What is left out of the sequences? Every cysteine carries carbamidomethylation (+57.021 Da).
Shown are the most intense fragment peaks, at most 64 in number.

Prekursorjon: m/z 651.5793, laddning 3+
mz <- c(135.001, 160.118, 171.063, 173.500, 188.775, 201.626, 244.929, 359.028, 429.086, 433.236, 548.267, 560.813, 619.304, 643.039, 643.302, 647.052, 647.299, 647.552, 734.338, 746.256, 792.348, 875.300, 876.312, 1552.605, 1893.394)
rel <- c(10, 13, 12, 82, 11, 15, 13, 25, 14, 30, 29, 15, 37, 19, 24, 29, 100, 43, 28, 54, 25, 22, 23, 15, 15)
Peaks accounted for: 433.236 is y5 | 548.267 is y6 | 619.304 is y7 | 734.338 is y8 | 746.256 is b6 | 875.300 is b7
Peptide call: ERDDDDEDGDGDADGATGK (high, 90%)
Modified residues: none | Elemental formula: C72H109N23O41 | Theoretical neutral mass: 1951.7151 Da | Cleavages seen: 6 of 18 | Protein's organism: Mus musculus | Neutral mass: 1951.716 Da | Stretches of unproven order: E1-D6, D8-G11, G15-K19

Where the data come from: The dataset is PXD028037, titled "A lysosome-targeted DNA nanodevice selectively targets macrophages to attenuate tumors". Species sampled: Mus musculus. The digestion used trypsin. How were the spectra acquired? On Orbitrap Fusion Lumos, using HCD.